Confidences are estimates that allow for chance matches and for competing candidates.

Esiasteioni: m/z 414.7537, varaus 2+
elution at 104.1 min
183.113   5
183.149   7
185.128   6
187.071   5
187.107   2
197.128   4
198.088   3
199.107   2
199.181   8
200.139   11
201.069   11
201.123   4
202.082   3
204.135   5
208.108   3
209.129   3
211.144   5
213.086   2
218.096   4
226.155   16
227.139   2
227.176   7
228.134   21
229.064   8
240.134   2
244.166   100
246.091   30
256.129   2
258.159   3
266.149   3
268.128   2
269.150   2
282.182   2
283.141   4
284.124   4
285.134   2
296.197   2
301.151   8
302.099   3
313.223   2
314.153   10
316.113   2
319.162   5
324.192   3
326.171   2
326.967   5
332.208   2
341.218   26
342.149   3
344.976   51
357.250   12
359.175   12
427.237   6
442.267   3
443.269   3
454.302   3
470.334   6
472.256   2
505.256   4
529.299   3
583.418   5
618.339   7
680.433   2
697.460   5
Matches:
#1 MNILIPK, probability 0.99
Modifications: none; Molecular formula: C38H69N9O9S; Theoretical neutral mass: 827.4939 Da; Error: -1.3 ppm; Intensity explained: 47%; Bonds covered: 5 of 6; From protein: Muramoyltetrapeptide carboxypeptidase, putative (CT2236, Q8KAC7); Taxon: Chlorobaculum tepidum; Measured neutral mass: 827.493 Da; Residues the ladder does not order: P6-K7
Ion assignments: {"a2": 218.10, "y2-H2O": 226.16, "y2-NH3": 227.14, "b2-NH3": 229.06, "y2": 244.17, "b2": 246.09, "internal-NIL": 341.22, "b3-NH3": 342.15, "y3": 357.25, "b3": 359.18, "internal-NILI": 454.30, "y4": 470.33, "b4": 472.26, "y5": 583.42, "y6-NH3": 680.43, "y6": 697.46}

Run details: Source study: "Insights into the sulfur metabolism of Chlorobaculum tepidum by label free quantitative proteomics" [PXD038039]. The material is from Chlorobaculum tepidum TLS. Sample conditions: material: whole cell lysate; time: 20 hours post incubation. Proteolysis was carried out with trypsin. Fragmentation was done with HCD.